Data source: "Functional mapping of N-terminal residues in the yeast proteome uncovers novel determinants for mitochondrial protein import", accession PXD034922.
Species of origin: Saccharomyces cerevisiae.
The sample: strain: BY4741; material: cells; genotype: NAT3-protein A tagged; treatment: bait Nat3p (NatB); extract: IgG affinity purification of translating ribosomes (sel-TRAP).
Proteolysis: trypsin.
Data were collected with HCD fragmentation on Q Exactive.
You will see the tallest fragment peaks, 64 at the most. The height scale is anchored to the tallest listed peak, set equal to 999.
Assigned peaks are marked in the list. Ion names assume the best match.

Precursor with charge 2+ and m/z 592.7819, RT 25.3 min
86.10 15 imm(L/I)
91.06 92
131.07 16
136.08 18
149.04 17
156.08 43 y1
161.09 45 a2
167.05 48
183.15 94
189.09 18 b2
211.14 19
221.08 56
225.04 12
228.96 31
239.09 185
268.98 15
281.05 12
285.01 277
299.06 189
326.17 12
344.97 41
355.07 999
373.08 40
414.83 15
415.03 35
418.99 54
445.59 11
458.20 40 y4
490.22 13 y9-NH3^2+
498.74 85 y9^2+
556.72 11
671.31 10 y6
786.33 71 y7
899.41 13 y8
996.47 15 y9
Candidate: TSPIDNVSNTH - 0.90
Modifications: none
Molecular formula: C48H77N15O20
Matched intensity: 14%
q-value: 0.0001
Order taken from the database: T1-S2, N6-V7, S8-T10